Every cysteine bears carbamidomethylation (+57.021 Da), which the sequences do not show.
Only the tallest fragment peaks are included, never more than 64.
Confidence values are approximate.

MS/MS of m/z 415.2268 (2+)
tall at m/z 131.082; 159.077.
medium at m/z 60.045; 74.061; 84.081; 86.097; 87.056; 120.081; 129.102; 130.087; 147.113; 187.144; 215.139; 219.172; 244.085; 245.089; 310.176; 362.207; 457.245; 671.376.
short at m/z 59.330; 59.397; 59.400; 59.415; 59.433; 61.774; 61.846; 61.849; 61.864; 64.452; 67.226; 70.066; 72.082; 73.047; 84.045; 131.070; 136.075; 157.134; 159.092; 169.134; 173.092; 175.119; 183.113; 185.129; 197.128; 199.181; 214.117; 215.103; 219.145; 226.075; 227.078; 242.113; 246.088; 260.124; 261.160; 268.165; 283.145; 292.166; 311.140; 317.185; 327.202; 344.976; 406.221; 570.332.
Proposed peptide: SATLFYK (0.99)
Modified residues: none
Monoisotopic mass: 828.4382 Da
Precursor mass error: +1.1 ppm
Share of listed intensity explained: 76%
Bond coverage: 5 of 6
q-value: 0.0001
Observed mass: 828.439 Da
Matched peaks:
60.045 a1
74.061 Imm-T
84.081 Imm-K-17
86.097 Imm-L/I
120.081 Imm-F
129.102 y1-18
130.087 y1-17
131.082 a2
136.075 Imm-Y
147.113 y1
159.077 b2
173.092 int AT
187.144 int TL-28
197.128 int TL-18
215.139 int TL
242.113 b3-18
260.124 b3
261.160 int LF
283.145 int FY-28
292.166 y2-18
310.176 y2
311.140 int FY
362.207 int TLF
406.221 precursor-18^2
457.245 y3
570.332 y4
671.376 y5

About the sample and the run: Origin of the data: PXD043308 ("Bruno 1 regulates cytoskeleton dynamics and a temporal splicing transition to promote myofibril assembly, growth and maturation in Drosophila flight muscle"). Sample source (organism): Drosophila melanogaster. Proteolytic enzyme: trypsin. Run on Q Exactive HF, fragmented with HCD.